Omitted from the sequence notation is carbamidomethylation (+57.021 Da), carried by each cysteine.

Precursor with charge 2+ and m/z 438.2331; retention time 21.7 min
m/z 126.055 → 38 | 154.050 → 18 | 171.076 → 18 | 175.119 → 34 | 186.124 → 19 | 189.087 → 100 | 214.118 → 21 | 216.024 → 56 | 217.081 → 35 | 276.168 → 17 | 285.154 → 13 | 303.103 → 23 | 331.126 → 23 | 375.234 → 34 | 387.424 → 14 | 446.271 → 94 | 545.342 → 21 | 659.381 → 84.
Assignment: SENVAVTR [high]
Calculated mass: 874.4508 Da
Error: +0.9 ppm
Bond coverage: 6 of 7
Neutral mass: 874.452 Da
Peaks accounted for: y1 at 175.119 | internal NV-CO at 186.124 | a2 at 189.087 | internal NV at 214.118 | b2 at 217.081 | y2 at 276.168 | internal NVA at 285.154 | b3 at 331.126 | y3 at 375.234 | y4 at 446.271 | y5 at 545.342 | y6 at 659.381

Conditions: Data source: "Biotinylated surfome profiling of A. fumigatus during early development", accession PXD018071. This sample is of Aspergillus fumigatus CEA10 origin. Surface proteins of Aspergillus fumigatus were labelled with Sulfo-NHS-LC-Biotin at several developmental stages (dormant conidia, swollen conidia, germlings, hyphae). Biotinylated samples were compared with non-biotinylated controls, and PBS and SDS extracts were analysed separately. The proteins underwent trypsin digestion. Spectra were acquired on Q Exactive HF.